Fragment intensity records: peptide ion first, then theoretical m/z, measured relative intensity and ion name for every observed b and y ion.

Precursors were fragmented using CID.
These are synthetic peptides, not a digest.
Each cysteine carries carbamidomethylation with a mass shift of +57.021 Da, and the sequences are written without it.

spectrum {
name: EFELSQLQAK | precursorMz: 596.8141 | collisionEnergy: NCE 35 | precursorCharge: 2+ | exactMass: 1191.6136
|mz|Relative intensity|ion|
|---:|---:|---:|
|218.150|160|y2+|
|277.118|60|b2+|
|346.208|210|y3+|
|394.237|30|y7++|
|406.161|80|b3+|
|458.759|40|y8++|
|459.293|320|y4+|
|519.245|80|b4+|
|532.293|40|y9++|
|587.351|490|y5+|
|606.277|10|b5+|
|674.383|1000|y6+|
|734.336|30|b6+|
|787.467|300|y7+|
|847.420|60|b7+|
|916.510|170|y8+|
|975.478|70|b8+|
|1046.515|40|b9+|
|1063.578|10|y9+|
}

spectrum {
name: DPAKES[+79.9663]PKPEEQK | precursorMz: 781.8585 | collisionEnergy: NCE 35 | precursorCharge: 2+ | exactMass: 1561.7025
|mz|Relative intensity|ion|
|---:|---:|---:|
|275.171|10|y2+|
|284.124|10|b3+|
|412.219|10|b4+|
|541.262|20|b5+|
|630.309|70|y5+|
|640.300|40|y10++|
|675.819|630|y11++|
|708.806|30|b12++|
|724.345|1000|y12++|
|855.457|70|y7+|
|933.408|40|b8+|
|1022.455|40|y8+|
|1159.503|10|b10+|
|1288.546|20|b11+|
}

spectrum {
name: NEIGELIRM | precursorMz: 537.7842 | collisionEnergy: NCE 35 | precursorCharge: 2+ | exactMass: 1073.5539
|mz|Relative intensity|ion|
|---:|---:|---:|
|244.093|340|b2+|
|306.159|300|y2+|
|357.177|540|b3+|
|414.198|40|b4+|
|416.241|40|y7++|
|419.243|170|y3+|
|463.259|600|b8++|
|480.763|20|y8++|
|532.328|50|y4+|
|543.241|30|b5+|
|656.325|70|b6+|
|661.370|90|y5+|
|718.392|1000|y6+|
|769.409|120|b7+|
|831.476|700|y7+|
|925.510|90|b8+|
}